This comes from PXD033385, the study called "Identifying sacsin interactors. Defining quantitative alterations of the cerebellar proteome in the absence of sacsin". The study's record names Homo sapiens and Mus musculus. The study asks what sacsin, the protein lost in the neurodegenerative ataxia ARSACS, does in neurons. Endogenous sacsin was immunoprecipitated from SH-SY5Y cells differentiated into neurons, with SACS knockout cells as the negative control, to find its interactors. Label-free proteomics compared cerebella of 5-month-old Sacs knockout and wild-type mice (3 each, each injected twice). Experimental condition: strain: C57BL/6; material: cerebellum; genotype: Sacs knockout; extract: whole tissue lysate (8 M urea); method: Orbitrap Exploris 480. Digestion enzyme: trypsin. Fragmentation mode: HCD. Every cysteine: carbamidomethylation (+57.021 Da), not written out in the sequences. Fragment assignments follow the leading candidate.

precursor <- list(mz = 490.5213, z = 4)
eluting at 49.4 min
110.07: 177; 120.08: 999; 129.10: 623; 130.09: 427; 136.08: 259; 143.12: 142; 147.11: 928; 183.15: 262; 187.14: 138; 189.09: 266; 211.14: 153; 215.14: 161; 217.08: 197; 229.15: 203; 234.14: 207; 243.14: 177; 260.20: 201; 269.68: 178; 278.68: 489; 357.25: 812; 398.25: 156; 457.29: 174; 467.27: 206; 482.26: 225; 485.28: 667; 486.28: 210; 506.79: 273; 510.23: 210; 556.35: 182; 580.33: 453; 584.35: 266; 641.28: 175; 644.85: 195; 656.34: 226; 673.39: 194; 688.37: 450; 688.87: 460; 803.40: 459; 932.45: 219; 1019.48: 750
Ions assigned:
147.11	y1 +K
260.20	y2 +I
357.25	y3 +P
506.79	y9^2+
580.33	y10^2+ +F
644.85	y11^2+ +E
688.37	y12^2+ +S
398.25	b3 +IRQ
485.28	b4 +S
243.14	b4^2+
584.35	b5 +V
129.10	y1-H2O
130.09	y1-NH3
467.27	b4-H2O
234.14	b4-H2O^2+
457.29	a4
556.35	a5
183.15	int. PI-CO
189.09	int. SE-CO
211.14	int. PI
217.08	int. SE
120.08	F immonium
688.87	y12^2+ 13C
Interpretation: IRQSVSEFAERLADPIK - very strong
Modifications: none
Formula: C86H143N25O27
Mass error: -1.2 ppm
Backbone bonds with an ion: 9 of 16
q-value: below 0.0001
Protein match: Nesprin-1 (Syne1, Q6ZWR6)
Protein positions: 1562-1578
Protein's organism: Mus musculus
Observed mass: 1958.056 Da
Residues the ladder does not order: I1-Q3, A9-D14